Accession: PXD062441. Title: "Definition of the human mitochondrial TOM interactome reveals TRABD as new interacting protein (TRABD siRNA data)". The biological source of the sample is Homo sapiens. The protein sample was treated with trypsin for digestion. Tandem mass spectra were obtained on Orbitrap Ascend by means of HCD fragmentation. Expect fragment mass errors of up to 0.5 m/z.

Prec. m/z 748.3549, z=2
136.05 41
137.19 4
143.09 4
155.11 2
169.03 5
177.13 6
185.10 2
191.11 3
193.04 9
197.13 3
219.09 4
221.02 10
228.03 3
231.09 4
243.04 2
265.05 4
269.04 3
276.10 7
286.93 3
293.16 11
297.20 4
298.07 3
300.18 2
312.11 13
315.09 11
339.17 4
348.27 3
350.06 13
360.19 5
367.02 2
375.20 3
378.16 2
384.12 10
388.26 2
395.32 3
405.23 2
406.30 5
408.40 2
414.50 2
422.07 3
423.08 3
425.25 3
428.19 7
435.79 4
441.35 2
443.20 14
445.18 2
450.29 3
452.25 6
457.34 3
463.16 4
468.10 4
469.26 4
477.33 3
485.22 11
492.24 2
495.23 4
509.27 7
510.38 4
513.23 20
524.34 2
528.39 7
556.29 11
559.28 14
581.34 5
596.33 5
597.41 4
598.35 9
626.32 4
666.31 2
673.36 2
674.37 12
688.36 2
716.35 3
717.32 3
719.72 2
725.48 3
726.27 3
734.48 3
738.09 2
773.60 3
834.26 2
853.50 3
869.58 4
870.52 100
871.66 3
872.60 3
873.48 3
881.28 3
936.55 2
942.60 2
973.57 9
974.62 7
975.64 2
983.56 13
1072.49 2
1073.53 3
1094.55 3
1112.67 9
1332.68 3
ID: YGYEIPVDMLC[+57.0215]K[+8.0142]
Conf.: 0.99
Modifications: carbamidomethylation on C11 and a heavy SILAC label on K12; Molecular formula: C61[13C]6H102N12[15N]2O20S2; Monoisotopic mass: 1494.6978 Da; Precursor error: -1.7 ppm; Backbone bonds with an ion: 10 of 11; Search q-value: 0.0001; Taxon: Homo sapiens; Neutral mass: 1494.695 Da
Interpreted peaks: 155.11 -> y1, 193.04 -> a2, 221.02 -> b2, 297.20 -> y2-H2O, 315.09 -> y2, 384.12 -> b3, 428.19 -> y3, 485.22 -> a4, 495.23 -> b4-H2O, 513.23 -> b4, 559.28 -> y4, 598.35 -> a5, 626.32 -> b5, 674.37 -> y5, 853.50 -> y7-NH3, 870.52 -> y7, 871.66 -> y7 isotope, 983.56 -> y8, 1094.55 -> y9-H2O, 1112.67 -> y9, 1332.68 -> y11